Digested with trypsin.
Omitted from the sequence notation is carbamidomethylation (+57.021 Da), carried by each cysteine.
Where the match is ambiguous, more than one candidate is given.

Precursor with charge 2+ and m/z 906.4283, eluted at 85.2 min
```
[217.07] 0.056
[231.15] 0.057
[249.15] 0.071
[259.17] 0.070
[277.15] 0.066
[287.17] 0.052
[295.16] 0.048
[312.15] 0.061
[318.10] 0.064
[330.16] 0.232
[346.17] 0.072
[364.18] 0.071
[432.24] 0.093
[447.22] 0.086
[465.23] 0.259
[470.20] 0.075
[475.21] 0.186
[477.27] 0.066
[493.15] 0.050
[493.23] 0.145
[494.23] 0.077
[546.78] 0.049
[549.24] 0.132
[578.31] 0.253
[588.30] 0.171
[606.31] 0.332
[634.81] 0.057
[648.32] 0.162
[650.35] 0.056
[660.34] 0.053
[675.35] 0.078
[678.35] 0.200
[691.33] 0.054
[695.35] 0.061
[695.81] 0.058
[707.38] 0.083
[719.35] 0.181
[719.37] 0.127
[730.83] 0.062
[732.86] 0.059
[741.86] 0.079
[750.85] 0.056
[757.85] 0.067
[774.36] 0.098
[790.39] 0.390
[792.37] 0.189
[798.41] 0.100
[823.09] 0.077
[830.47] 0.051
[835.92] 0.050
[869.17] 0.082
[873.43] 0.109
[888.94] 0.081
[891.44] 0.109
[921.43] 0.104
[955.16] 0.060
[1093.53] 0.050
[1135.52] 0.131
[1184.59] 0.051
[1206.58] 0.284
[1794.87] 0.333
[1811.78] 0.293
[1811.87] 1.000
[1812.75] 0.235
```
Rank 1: ESLYLADVMAAVTDADK
ID confidence: 99%
Not ruled out: none found
Elemental formula: C78H126N18O29S; Theoretical neutral mass: 1810.8659 Da; Error: -13.1 ppm; Share of listed intensity explained: 53%; Measured neutral mass: 1810.842 Da; Order not fixed by the main ion series: E1-S2, T13-K17
Identified fragments: p at 1811.87 | y_8 at 790.39 | b_5 at 606.31 | y_12 at 1206.58 | a_4 at 465.23 | b_7 at 792.37 | b_4-H2O at 475.21 | y_7 at 719.35 | b_5-H2O at 588.30 | y_6 at 648.32 | b_4 at 493.23 | y_5 at 549.24 | y_11 at 1135.52 | b_8-H2O at 873.43 | b_8 at 891.44 | y_9 at 921.43 | y_15++ at 798.41 | b_7-H2O at 774.36 | y_14++ at 741.86 | internal SLYL at 477.27 | y_14-H2O++ at 732.86 | y_13++ at 660.34 | b_10 at 1093.53